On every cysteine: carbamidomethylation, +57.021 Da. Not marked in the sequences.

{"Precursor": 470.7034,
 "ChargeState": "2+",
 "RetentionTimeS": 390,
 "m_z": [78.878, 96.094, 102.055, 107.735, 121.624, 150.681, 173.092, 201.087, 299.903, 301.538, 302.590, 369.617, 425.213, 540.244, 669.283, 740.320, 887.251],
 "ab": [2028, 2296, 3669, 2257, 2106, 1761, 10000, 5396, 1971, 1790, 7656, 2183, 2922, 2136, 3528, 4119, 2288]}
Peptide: AEAEDSYR
Match probability: 0.99
PTMs: none | Formula: C38H57N11O17 | Calculated mass: 939.3934 Da | Bond coverage: 4 of 7 | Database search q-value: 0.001 | Organism: Aspergillus brasiliensis | Precursor neutral mass: 939.392 Da
Matched peaks:
425.213  y(3)
540.244  y(4)
669.283  y(5)
740.320  y(6)
201.087  b(2)
173.092  a(2)
102.055  imm E

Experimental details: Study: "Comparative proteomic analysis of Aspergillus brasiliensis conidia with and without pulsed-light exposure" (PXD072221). The biological source of the sample is Aspergillus brasiliensis CBS 101740. Sample details: strain: CBS 101740; material: conidia; treatment: untreated control; dose: 0 J/cm2. The digest was prepared with trypsin. The data come from Q Exactive HF.